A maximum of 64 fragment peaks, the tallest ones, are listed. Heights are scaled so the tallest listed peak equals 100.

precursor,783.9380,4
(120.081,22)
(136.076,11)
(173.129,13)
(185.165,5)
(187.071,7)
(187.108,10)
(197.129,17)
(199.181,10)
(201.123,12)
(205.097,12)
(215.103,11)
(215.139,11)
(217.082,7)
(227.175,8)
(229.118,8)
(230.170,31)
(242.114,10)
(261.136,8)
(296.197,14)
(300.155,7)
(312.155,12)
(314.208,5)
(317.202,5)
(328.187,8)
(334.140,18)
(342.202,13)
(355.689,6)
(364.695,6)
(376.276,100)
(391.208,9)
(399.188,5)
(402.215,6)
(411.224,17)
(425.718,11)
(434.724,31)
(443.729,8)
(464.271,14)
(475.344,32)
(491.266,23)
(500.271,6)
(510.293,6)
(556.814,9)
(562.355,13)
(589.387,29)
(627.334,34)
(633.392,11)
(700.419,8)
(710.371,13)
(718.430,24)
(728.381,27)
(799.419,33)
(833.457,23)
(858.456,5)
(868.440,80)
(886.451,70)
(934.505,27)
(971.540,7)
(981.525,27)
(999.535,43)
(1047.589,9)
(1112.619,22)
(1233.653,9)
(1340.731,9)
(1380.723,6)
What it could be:
  [TMT6plex]-SFYTASLLIDVITVFGELTDENVK[TMT6plex] (prob. 99%)
PTMs: a TMT 6/10/11-plex tag on the N-terminus and a TMT 6/10/11-plex tag on K24; Molecular formula: C139[13C]8H232N28[15N]2O44; Theoretical neutral mass: 3131.7048 Da; Share of listed intensity explained: 82%; Cleavages seen: 18 of 23; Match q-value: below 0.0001; Taxon: Homo sapiens; Precursor neutral mass: 3131.723 Da; Stretches of unproven order: I9-D10, V11-V14, G16-E17
Peak assignments:
(120.081,22) (Imm-F)
(136.076,11) (Imm-Y)
(173.129,13) (internal SL-CO)
(185.165,5) (?)
(187.071,7) (internal GE)
(187.108,10) (internal DV-CO)
(197.129,17) (internal IT-H2O)
(199.181,10) (internal LL-CO)
(201.123,12) (internal SL)
(205.097,12) (internal FG)
(215.103,11) (internal DV)
(215.139,11) (internal IT)
(217.082,7) (internal TD)
(227.175,8) (internal LL)
(229.118,8) (internal ID)
(230.170,31) (whole tag)
(242.114,10) (?)
(261.136,8) (?)
(296.197,14) (internal SLL-H2O)
(300.155,7) (internal GEL)
(312.155,12) (?)
(314.208,5) (internal SLL)
(317.202,5) (b1)
(328.187,8) (internal IDV)
(334.140,18) (internal FGE)
(342.202,13) (internal LID)
(355.689,6) (?)
(364.695,6) (?)
(376.276,100) (y1)
(391.208,9) (?)
(399.188,5) (?)
(402.215,6) (?)
(411.224,17) (?)
(425.718,11) (?)
(434.724,31) (?)
(443.729,8) (?)
(464.271,14) (b2)
(475.344,32) (y2)
(491.266,23) (?)
(500.271,6) (?)
(510.293,6) (?)
(556.814,9) (?)
(562.355,13) (?)
(589.387,29) (y3)
(627.334,34) (b3)
(633.392,11) (?)
(700.419,8) (y4-H2O)
(710.371,13) (b4-H2O)
(718.430,24) (y4)
(728.381,27) (b4)
(799.419,33) (b5)
(833.457,23) (y5)
(858.456,5) (a6)
(868.440,80) (b6-H2O)
(886.451,70) (b6)
(934.505,27) (y6)
(971.540,7) (a7)
(981.525,27) (b7-H2O)
(999.535,43) (b7)
(1047.589,9) (y7)
(1112.619,22) (b8)
(1233.653,9) (y9)
(1340.731,9) (b10)
(1380.723,6) (y10)

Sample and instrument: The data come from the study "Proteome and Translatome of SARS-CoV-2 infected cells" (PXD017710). Biological source: Homo sapiens. Human cells were infected with SARS-CoV-2 and their proteome and translatome were profiled at 2, 6, 10 and 24 hours after infection. Samples were multiplexed with TMT labelling, with a bridge channel of control sample, and the pooled multiplex was fractionated by high-pH reversed-phase chromatography. enzyme=trypsin. Instrument: Q Exactive HF, HCD.